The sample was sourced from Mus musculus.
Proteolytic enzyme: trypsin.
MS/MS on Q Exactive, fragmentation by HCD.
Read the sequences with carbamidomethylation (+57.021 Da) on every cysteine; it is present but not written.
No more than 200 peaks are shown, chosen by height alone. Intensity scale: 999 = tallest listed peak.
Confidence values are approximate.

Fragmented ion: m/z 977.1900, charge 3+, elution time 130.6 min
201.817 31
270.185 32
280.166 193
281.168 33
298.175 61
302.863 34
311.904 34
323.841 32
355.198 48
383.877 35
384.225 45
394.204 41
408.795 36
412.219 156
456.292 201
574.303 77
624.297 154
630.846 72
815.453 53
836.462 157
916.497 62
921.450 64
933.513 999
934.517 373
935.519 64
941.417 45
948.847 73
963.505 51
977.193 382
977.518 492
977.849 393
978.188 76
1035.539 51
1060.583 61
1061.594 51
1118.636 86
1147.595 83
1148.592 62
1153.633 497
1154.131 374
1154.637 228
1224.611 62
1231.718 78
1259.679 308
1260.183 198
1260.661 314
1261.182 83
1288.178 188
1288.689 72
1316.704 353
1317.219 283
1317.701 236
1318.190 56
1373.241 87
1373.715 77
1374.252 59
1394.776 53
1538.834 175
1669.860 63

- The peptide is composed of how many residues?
  Length: 29 residues.

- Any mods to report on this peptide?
  No reportable modification.

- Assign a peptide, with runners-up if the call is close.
  SPLGGPDPAELLLMGSYLGKPGPPEPALR (prob. 99%)

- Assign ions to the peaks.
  [(456.292, "y(4)"), (836.462, "y(8)"), (933.513, "y(9)"), (1118.636, "y(11)"), (1231.718, "y(12)"), (1394.776, "y(13)"), (1538.834, "y(15)"), (1669.860, "y(16)"), (1153.633, "y(22)++"), (1259.679, "y(24)++"), (1288.178, "y(25)++"), (1316.704, "y(26)++"), (1373.241, "y(27)++"), (298.175, "b(3)"), (355.198, "b(4)"), (412.219, "b(5)"), (624.297, "b(7)"), (1147.595, "b(12)"), (916.497, "y(9)-NH3"), (1060.583, "y(20)-H2O++"), (280.166, "b(3)-H2O"), (394.204, "b(5)-H2O"), (1373.715, "b(14)-H2O"), (270.185, "a(3)"), (384.225, "a(5)"), (977.193, "precursor+++"), (281.168, "b(3)-H2O 13C"), (934.517, "y(9) 13C"), (935.519, "y(9) 13C2"), (1148.592, "b(12) 13C"), (1154.131, "y(22)++ 13C"), (1154.637, "y(22)++ 13C2"), (1260.183, "y(24)++ 13C"), (1288.689, "y(25)++ 13C")]